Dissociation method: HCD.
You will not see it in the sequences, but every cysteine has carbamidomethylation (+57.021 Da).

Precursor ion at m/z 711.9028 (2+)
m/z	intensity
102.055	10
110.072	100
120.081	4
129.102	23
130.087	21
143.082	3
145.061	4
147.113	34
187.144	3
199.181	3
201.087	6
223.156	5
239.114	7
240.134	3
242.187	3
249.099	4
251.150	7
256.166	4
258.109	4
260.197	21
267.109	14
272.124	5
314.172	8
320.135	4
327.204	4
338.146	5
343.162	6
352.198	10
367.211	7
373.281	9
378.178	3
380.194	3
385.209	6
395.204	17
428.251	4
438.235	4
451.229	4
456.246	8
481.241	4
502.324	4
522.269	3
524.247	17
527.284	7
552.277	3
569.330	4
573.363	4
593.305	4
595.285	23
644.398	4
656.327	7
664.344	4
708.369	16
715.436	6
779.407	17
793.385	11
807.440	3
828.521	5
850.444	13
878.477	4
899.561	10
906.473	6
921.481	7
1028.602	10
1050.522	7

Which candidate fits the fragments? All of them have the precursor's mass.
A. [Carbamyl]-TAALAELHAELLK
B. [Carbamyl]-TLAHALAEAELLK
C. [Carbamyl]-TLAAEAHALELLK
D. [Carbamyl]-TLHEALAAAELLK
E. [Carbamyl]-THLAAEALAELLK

It is D, [Carbamyl]-TLHEALAAAELLK. Matched b and y ions stand at 9 for A, 9 for B, 7 for C, 19 for D and 11 for E.

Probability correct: 0.99
Peak labels: 110.072 = imm. H; 147.113 = y1; 129.102 = y1-H2O; 595.285 = b5; 130.087 = y1-NH3; 260.197 = y2; 779.407 = b7; 524.247 = b4; 395.204 = b3; 708.369 = b6; 267.109 = int HE; 850.444 = b8; 899.561 = y9; 1028.602 = y10; 102.055 = imm. E; 373.281 = y3; 314.172 = int EAL; 921.481 = b9; 367.211 = a3; 251.150 = int LH; 1050.522 = b10; 239.114 = int HE-CO; 715.436 = y7; 201.087 = int EA; 385.209 = int EALA; 343.162 = int AAAE; 338.146 = int HEA; 272.124 = int AAE; 223.156 = int LH-CO; 828.521 = y8; 249.099 = int HE-H2O; 502.324 = y4; 573.363 = y5; 644.398 = y6; 451.229 = int LHEA; 320.135 = int HEA-H2O; 145.061 = b1; 327.204 = int ALAA; 256.166 = int ALA; 240.134 = b2-H2O; 143.082 = int AA; 380.194 = int LHE; 242.187 = y2-H2O